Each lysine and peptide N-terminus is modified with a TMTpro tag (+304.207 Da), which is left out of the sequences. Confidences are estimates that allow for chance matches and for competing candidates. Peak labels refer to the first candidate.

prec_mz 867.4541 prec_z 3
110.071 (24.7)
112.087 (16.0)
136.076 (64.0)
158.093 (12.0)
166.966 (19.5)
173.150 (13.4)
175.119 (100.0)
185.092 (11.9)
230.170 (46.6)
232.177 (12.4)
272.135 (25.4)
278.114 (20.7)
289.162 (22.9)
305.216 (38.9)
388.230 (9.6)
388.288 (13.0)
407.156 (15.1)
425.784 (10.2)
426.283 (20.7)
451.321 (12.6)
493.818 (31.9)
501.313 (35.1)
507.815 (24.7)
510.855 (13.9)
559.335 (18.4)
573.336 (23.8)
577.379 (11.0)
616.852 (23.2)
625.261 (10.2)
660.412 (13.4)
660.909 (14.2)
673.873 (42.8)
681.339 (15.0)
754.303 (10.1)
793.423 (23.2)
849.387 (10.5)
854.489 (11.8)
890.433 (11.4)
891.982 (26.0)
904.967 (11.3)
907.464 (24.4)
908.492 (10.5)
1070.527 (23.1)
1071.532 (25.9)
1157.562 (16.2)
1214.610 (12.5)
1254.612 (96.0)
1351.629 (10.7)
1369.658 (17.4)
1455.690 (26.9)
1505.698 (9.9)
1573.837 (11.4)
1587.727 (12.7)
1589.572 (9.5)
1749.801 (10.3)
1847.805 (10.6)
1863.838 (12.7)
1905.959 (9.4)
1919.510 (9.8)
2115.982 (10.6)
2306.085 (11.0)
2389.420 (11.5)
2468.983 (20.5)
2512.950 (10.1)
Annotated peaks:
Imm-R-NH3: 112.087
Imm-Y: 136.076
y(1)-NH3: 158.093
y(1): 175.119
internal-PS: 185.092
y(2)-NH3: 272.135
internal-NY: 278.114
y(2): 289.162
tag ion: 305.216
y(3): 388.230
internal-NYE: 407.156
b(2)²⁺: 426.283
y(4): 501.313
b(3)²⁺: 507.815
b(4)²⁺: 573.336
b(5)²⁺: 616.852
internal-PSYNY: 625.261
b(6)²⁺: 673.873
internal-PSYNYE: 754.303
y(6): 793.423
y(7)-NH3: 890.433
y(7): 907.464
y(8): 1070.527
y(8) 13C: 1071.532
y(9): 1157.562
y(10): 1254.612
y(11)-NH3: 1351.629
y(12): 1455.690
y(14): 1749.801
y(15): 1863.838
Leading candidate: KNYMSNPSYNYEIVNR (0.99)
PTMs: only the fixed ones | Precursor error: +2.1 ppm | Intensity explained: 61% | Bond coverage: 14 of 15 | Protein: Cytoplasmic dynein 1 heavy chain 1 (DYNC1H1, Q14204) | Organism: Homo sapiens | Measured neutral mass: 2599.340 Da | Residues whose order the peaks leave open: Y11-E12

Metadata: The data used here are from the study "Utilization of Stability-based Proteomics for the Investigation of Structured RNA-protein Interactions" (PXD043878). Source organism: Homo sapiens. The enzyme used for digestion was trypsin. These are HCD spectra acquired on Orbitrap Exploris 480.